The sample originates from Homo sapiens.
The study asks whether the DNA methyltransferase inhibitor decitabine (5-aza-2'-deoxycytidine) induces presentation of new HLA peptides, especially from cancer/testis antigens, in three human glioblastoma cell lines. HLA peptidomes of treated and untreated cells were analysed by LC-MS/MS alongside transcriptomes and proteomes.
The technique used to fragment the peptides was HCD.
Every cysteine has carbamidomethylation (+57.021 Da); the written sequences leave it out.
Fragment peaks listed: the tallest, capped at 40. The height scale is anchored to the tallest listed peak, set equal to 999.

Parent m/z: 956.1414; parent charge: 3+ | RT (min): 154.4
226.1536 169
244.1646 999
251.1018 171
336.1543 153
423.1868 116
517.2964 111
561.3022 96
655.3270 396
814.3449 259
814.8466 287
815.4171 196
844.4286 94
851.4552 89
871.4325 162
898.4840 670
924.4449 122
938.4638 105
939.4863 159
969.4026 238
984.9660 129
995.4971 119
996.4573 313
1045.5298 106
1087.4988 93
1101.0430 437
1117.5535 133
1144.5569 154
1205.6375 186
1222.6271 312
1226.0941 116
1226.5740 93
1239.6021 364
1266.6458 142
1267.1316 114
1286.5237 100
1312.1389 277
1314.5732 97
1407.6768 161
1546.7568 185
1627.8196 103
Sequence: TAYSPLGSPDRPWAKPEDPSLLEDPK
Confidence: probable, 90%
Mods: none; Chemical formula: C129H196N32O42; Theoretical neutral mass: 2865.4185 Da; Precursor error: -5.6 ppm; Observed mass: 2865.402 Da; Order not fixed by the main ion series: T1-Y3, P5-L6, G7-S8, P9-D10, R11-K15, P16-D18, P19-D24, P25-K26
Fragment matches: 226.1536: y2-18, 244.1646: y2, 251.1018: int(YS), 336.1543: b3, 423.1868: b4, 655.3270: int(PSLLED), 844.4286: y23^3, 898.4840: y8, 939.4863: y16^2, 984.9660: b18^2, 995.4971: y9-18, 1045.5298: y18^2, 1117.5535: y20^2, 1222.6271: y22^2, 1239.6021: y11, 1312.1389: b24^2, 1627.8196: b15